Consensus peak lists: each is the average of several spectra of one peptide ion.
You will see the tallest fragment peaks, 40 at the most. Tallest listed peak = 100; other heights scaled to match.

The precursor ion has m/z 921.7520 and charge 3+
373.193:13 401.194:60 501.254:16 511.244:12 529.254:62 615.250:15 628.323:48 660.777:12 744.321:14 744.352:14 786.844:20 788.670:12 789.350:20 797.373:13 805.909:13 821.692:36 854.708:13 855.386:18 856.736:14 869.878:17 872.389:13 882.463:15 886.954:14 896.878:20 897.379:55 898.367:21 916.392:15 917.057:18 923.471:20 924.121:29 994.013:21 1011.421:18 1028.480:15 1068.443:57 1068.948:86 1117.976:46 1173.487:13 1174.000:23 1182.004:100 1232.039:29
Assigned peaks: y(14)++ (786.844), y(16)++ (896.878), y(19)++ (1068.443), y(20)++ (1117.976), y(21)++ (1182.004), b(4) (401.194), b(5) (529.254), b(6) (628.323), b(8) (872.389), b(10) (1028.480), y(21)-NH3++ (1173.487), b(5)-H2O (511.244), a(5) (501.254), y(19)++ 13C (1068.948), y(21)-NH3++ 13C (1174.000)
Proposed peptide: SDVVQVDEVGYDNC[Carbamidomethyl]DKANALSSYSK
Confidence: 90%
Modified residues: carbamidomethylation on C14
Calculated monoisotopic mass: 2762.2341 Da
Intensity explained: 55%
Bonds covered: 7 of 24
Order not shown by the fragments: S1-V4, D7-E8, D12-K25

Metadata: The sample was taken from Zea mays. Acquired with CID fragmentation.